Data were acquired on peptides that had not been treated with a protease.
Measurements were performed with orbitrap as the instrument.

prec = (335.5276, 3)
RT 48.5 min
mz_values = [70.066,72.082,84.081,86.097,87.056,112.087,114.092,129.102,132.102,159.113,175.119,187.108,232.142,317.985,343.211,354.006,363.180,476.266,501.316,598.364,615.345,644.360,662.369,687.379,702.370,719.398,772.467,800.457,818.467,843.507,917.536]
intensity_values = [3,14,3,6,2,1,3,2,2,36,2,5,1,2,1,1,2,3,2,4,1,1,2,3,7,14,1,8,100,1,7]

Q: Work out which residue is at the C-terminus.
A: That is arginine (R).

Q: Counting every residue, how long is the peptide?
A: Number of residues: 9.

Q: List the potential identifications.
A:
- SVVSRIMGR	0.99

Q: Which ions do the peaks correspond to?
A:
- y7, 818.467
- a2, 159.113
- immonium V, 72.082
- y6, 719.398
- y7-H2O, 800.457
- y6-NH3, 702.370
- y8, 917.536
- immonium L/I, 86.097
- b2, 187.108
- y4, 476.266
- y3, 363.180
- y1, 175.119
- y5-NH3, 615.345
- immonium R-NH3, 112.087
- y2, 232.142
- internal VSR, 343.211